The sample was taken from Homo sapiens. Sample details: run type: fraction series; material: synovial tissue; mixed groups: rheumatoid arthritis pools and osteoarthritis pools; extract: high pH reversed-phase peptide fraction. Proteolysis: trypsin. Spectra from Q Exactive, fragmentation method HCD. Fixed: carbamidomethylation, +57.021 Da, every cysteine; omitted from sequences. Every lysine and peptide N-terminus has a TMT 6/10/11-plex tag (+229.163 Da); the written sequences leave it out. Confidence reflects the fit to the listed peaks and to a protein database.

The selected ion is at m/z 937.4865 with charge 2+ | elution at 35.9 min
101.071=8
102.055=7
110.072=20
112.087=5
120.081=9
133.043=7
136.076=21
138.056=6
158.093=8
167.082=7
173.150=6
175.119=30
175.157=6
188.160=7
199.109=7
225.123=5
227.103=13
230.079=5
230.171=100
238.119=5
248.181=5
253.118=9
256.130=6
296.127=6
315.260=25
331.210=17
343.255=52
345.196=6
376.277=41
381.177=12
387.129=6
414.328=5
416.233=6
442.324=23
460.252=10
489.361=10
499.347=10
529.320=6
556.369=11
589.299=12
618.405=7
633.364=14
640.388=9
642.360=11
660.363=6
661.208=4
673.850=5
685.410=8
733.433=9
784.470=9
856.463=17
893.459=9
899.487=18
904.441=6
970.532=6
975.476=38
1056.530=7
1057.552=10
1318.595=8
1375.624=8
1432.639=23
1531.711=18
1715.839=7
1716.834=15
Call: LVGGPMDASVEEEGVR [99%]
Explained intensity: 55%; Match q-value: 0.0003; Source protein: Cystatin-C (CST3, P01034); Protein positions: 35-50; Species: Homo sapiens
Peak annotations: 102.055 immonium E, 112.087 immonium R-NH3, 158.093 y1-NH3+, 175.119 y1+, 230.171 cleaved tag, 315.260 a1+, 331.210 y3+, 343.255 b1+, 414.328 a2+, 442.324 b2+, 460.252 y4+, 499.347 b3+, 556.369 b4+, 589.299 y5+, 784.470 b6+, 899.487 b7+, 904.441 y8+, 970.532 b8+, 975.476 y9+, 1057.552 b9+, 1318.595 y12+, 1375.624 y13+, 1432.639 y14+, 1531.711 y15+